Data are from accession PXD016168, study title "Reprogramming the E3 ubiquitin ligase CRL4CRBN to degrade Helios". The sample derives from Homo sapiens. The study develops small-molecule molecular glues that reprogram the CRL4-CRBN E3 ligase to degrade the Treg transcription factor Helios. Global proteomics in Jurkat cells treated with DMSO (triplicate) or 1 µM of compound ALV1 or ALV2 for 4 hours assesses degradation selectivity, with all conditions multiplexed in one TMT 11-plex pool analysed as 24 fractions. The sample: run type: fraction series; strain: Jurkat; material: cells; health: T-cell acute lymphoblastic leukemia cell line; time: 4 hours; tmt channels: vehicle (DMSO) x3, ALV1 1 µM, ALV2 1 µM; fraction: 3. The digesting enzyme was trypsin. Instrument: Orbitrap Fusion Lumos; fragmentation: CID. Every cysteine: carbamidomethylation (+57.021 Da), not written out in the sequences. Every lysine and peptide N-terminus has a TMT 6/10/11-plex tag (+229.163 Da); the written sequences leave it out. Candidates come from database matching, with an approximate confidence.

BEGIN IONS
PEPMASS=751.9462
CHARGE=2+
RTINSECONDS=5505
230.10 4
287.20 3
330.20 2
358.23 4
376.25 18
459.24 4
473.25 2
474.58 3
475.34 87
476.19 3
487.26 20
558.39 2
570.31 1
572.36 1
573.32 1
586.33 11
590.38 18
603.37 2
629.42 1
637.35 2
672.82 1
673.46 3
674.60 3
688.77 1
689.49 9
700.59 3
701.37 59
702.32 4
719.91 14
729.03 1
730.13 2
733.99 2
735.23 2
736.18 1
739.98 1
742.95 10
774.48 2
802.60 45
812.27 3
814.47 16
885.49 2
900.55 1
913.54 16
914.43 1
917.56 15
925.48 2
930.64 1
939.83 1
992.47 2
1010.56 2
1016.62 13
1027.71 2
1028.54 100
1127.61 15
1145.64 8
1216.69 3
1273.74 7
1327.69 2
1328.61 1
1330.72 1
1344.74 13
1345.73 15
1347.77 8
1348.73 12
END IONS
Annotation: 475.34 -> y_2 +VK, 590.38 -> y_3 +D, 917.56 -> y_6 +DLV, 1016.62 -> y_7 +V, 1145.64 -> y_8 +E, 573.32 -> y_8++, 1216.69 -> y_9 +A, 287.20 -> b_1 +G, 358.23 -> b_2 +A, 487.26 -> b_3 +E, 586.33 -> b_4 +V, 701.37 -> b_5 +D, 814.47 -> b_6 +L, 913.54 -> b_7 +V, 1028.54 -> b_8 +D, 1127.61 -> b_9 +V, 572.36 -> y_3-H2O, 900.55 -> y_6-NH3, 1010.56 -> b_8-H2O, 742.95 -> parent-H2O++
Interpretation: GAEVDLVDVK, 0.99
Mods: only the fixed ones
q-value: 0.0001
Precursor neutral mass: 1501.878 Da